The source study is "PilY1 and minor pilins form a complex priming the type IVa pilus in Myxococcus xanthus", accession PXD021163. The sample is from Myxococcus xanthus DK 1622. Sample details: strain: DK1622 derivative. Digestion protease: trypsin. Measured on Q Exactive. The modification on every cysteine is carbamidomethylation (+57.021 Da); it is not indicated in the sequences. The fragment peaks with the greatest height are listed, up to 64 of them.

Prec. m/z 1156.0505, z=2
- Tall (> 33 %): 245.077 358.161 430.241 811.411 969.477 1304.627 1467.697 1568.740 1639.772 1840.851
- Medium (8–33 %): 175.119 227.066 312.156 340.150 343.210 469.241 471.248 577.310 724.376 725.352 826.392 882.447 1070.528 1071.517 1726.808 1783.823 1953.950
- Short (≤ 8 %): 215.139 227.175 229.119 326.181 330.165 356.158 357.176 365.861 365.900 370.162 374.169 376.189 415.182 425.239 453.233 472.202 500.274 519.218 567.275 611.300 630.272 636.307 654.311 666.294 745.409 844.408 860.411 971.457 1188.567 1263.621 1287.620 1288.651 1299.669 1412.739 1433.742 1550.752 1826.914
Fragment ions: 1304.627 = y12, 358.161 = b3, 245.077 = b2, 1568.740 = y14, 1840.851 = y18, 1467.697 = y13, 430.241 = y4, 1639.772 = y15, 969.477 = y9, 811.411 = y7, 343.210 = y3, 1070.528 = y10, 175.119 = y1, 1726.808 = y16, 1783.823 = y17, 577.310 = y5, 882.447 = y8, 724.376 = y6, 340.150 = b3-18, 725.352 = b8-18, 826.392 = b9-18, 227.066 = b2-18, 1953.950 = y19, 471.248 = b4, 654.311 = b7-18, 326.181 = y3-17, 330.165 = a3, 844.408 = b9, 229.119 = internal DI, 453.233 = b4-18, 227.175 = internal IL, 567.275 = b6-18
Leading candidate: EDILGGSATYFSTSASFFSPAR
P(correct): 99%
Molecular formula: C104H151N25O35; Calculated mass: 2310.0804 Da; Precursor error: +2.6 ppm; Intensity explained: 83%; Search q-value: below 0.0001; Protein match: Kinase, pfkB family (MXAN_3720, Q1D617); Stretches of unproven order: E1-D2, F11-S12, P20-A21